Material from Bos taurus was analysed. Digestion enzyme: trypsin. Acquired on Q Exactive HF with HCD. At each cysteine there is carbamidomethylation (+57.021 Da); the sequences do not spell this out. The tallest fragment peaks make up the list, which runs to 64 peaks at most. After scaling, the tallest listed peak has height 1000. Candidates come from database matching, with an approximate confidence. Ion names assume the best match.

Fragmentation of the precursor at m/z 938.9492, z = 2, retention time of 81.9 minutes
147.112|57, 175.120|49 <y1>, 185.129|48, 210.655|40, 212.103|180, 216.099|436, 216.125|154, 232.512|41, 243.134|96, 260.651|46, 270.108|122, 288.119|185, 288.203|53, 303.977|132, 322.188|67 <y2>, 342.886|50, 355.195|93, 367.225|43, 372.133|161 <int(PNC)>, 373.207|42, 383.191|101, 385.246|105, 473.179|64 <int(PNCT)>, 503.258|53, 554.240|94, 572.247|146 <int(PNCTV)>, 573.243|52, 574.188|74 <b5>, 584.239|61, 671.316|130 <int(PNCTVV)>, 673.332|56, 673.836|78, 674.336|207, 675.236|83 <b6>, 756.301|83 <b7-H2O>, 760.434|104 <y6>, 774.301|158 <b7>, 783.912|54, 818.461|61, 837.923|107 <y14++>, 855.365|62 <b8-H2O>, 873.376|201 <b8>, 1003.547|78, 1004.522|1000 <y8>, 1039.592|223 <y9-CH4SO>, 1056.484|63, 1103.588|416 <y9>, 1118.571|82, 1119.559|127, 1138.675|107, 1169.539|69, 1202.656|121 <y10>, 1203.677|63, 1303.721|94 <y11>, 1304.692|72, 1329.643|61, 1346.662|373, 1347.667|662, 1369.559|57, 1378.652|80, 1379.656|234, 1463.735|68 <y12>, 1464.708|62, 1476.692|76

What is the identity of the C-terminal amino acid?
Arginine, symbol R.

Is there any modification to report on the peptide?
Yes, it has oxidation on M10.

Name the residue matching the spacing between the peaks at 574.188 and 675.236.
A difference of 101.048 is observed; it matches threonine (T), residue mass 101.048.

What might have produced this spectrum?
1. SDPNCTVVPM[Oxidation]PVLEFR (prob. 0.99)